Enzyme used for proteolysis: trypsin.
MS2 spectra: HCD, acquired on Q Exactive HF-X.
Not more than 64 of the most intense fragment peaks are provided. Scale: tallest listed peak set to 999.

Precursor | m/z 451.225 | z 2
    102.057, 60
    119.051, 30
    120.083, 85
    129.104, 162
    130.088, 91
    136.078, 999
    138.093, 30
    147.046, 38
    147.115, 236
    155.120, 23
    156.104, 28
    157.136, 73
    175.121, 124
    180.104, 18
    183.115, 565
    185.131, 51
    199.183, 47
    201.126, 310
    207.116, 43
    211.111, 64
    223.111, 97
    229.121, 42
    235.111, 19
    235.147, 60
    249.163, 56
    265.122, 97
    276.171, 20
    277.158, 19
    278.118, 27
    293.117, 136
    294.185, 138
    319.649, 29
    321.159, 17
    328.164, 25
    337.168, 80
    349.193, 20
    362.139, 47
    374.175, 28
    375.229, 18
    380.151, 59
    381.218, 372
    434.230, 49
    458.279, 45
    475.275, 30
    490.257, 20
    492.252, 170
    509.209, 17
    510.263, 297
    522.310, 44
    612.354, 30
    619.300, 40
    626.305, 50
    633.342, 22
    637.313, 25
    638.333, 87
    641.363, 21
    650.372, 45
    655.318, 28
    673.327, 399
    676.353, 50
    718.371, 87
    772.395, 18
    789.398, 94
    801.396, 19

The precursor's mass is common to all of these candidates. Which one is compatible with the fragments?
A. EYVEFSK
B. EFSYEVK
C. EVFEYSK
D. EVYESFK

It's D: EVYESFK.

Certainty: very strong, 99%
Interpreted peaks:
* 147.12 = y1
* 294.19 = y2
* 381.22 = y3
* 510.26 = y4
* 673.33 = y5
* 337.17 = y5(2+)
* 772.40 = y6
* 229.12 = b2
* 129.10 = y1-H2O
* 130.09 = y1-NH3
* 277.16 = y2-NH3
* 492.25 = y4-H2O
* 655.32 = y5-H2O
* 328.16 = y5-H2O(2+)
* 211.11 = b2-H2O
* 374.18 = b3-H2O
* 102.06 = a1
* 201.13 = a2
* 207.12 = int(SF-CO)
* 235.11 = int(SF)
* 265.12 = int(YE-CO)
* 293.12 = int(YE)
* 362.14 = int(YES-H2O)
* 380.15 = int(YES)
* 120.08 = immonium F
* 136.08 = immonium Y